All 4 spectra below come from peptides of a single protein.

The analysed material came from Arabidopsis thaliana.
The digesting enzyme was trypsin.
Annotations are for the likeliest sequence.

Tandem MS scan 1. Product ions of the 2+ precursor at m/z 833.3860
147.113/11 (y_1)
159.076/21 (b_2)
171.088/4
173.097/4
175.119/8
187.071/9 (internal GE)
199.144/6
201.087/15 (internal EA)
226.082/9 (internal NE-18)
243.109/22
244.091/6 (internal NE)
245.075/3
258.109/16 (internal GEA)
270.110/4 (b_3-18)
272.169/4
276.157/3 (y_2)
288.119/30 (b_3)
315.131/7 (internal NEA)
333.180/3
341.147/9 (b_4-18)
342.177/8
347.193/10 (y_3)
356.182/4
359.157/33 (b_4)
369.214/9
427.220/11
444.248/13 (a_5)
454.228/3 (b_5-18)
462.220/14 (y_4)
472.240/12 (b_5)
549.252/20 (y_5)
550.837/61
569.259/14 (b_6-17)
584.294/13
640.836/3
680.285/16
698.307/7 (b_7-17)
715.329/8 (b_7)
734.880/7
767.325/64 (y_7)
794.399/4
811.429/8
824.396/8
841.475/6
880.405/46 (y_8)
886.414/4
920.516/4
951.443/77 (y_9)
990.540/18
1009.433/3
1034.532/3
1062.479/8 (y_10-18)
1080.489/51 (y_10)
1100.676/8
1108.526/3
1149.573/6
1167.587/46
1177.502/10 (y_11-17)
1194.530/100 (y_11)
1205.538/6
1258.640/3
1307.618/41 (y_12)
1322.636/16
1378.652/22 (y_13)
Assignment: TGEALNEALSMSDAEK
Match probability: 99%

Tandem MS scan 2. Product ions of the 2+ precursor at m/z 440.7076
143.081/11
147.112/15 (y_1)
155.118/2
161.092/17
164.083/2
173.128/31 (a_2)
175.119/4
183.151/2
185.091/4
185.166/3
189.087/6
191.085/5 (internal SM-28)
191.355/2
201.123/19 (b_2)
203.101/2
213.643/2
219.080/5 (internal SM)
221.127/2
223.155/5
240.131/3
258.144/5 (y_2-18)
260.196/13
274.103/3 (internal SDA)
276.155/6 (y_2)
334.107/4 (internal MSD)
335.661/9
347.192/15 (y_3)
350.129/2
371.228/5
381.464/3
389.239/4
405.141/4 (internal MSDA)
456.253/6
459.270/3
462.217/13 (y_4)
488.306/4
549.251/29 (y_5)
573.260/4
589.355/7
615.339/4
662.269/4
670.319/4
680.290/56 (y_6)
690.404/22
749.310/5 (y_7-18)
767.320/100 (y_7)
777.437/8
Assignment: LSMSDAEK
Match probability: 99%

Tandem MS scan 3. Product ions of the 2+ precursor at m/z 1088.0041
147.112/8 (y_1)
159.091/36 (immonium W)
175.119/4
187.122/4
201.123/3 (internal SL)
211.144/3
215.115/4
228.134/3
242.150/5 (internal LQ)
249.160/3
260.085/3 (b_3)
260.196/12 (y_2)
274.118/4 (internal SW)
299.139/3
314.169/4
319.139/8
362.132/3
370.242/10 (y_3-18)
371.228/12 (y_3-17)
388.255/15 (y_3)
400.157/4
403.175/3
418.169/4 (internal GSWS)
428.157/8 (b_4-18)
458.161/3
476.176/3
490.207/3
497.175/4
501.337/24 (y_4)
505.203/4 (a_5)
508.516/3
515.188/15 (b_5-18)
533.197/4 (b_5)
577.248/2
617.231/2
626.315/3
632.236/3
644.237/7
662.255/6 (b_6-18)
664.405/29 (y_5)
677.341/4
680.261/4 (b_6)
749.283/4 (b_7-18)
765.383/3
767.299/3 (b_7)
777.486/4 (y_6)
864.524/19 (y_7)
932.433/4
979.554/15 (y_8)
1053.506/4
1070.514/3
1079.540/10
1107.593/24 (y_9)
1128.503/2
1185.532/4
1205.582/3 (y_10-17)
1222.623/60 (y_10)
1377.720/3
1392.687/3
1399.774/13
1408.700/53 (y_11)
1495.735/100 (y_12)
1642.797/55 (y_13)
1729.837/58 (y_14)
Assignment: N(+0.98)GSWSFSWDQDSLYLQLK
Match probability: 98%

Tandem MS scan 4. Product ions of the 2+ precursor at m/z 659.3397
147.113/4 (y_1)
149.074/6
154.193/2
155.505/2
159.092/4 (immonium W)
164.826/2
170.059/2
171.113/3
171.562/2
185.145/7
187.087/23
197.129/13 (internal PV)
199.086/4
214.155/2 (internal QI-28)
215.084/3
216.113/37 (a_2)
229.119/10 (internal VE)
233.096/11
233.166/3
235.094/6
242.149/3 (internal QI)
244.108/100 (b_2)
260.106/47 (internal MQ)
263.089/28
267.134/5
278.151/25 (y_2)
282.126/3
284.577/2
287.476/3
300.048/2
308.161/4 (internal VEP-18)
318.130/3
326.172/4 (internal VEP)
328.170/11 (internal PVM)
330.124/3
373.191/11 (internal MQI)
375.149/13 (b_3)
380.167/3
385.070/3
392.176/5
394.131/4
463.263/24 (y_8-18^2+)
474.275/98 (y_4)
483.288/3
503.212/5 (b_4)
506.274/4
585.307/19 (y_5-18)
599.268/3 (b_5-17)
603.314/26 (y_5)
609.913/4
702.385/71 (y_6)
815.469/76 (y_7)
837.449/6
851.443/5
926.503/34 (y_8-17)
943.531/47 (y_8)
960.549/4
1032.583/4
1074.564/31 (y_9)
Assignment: GWMQIVEPVMK
Match probability: 99%

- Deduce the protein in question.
  Probable alpha,alpha-trehalose-phosphate synthase [UDP-forming] 7 (TPS7, Q9LMI0).

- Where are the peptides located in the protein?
  NGSWSFSWDQDSLYLQLK (76-93), TGEALNEALSMSDAEK (496-511), LSMSDAEK (504-511), GWMQIVEPVMK (674-684).

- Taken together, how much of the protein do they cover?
  A total of 45 of 851 residues (5%).